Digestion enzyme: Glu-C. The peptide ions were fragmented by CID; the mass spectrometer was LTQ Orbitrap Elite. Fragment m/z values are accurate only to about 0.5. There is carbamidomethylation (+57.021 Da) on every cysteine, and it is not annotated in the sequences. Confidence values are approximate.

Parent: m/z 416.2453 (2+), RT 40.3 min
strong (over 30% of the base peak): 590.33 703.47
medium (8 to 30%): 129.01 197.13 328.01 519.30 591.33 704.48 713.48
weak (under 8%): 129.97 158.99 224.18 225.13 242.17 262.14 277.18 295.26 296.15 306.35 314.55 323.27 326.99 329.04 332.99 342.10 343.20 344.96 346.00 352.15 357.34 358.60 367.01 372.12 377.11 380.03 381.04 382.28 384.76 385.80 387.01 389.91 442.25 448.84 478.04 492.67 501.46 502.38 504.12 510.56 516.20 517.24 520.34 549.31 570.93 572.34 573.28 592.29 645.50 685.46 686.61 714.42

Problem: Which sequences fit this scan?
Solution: KLATRGW, 0.99

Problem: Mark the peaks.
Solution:
224.18 → b2-H2O
225.13 → b2-NH3
242.17 → b2
352.15 → y6 2+
519.30 → y4
520.34 → y4 iso1
572.34 → y5-H2O
573.28 → y5-H2O iso1
590.33 → y5
591.33 → y5 iso1
685.46 → y6-H2O
686.61 → y6-H2O iso1
703.47 → y6
704.48 → y6 iso1

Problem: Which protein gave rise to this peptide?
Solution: Probable pyridoxal 5'-phosphate synthase subunit PDX1 (snz1, O14027), residues 290 to 296.

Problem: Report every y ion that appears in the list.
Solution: y4, y5 and y6.

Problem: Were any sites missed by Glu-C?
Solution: The peptide contains none.

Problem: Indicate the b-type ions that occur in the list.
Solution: b2.